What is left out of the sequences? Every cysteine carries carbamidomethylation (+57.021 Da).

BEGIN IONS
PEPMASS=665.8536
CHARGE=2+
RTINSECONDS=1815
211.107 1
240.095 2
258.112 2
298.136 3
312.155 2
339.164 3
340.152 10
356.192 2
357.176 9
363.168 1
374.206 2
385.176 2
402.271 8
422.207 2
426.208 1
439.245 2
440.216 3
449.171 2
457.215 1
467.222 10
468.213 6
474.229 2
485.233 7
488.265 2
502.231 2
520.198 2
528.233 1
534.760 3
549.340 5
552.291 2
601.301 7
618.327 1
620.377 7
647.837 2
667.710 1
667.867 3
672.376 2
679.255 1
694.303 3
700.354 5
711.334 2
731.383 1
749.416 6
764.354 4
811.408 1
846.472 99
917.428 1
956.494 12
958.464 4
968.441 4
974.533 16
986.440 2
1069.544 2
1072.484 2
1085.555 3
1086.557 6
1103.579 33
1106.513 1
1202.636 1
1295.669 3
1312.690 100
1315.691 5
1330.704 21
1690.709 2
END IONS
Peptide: QVEQPEAFGVVK (0.99)
Mods: none
Formula: C60H95N15O19
Theoretical neutral mass: 1329.6929 Da
Precursor mass error: -0.2 ppm
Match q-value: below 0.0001
Protein match: Glucose-1-phosphate thymidylyltransferase (SAMN05444388_101882, A0A1M5HJ52)
Order not shown by the fragments: G9-K12
Fragment matches: 211.107 [b2-NH3]; 339.164 [b3-H2O]; 340.152 [b3-NH3]; 357.176 [b3]; 402.271 [y4]; 467.222 [b4-H2O]; 468.213 [b4-NH3]; 485.233 [b4]; 502.231 [internal PEAFG]; 549.340 [y5]; 552.291 [y10++]; 601.301 [internal PEAFGV]; 620.377 [y6]; 694.303 [b6-NH3]; 711.334 [b6]; 749.416 [y7]; 764.354 [b7-H2O]; 846.472 [y8]; 968.441 [b9-H2O]; 974.533 [y9]; 1085.555 [y10-H2O]; 1086.557 [y10-NH3]; 1103.579 [y10]; 1202.636 [y11]; 1330.704 [parent]

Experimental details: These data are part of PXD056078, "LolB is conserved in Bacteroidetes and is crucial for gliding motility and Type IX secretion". Taxonomy: Flavobacterium johnsoniae. Digestion of the proteins employed trypsin. Run on timsTOF Pro.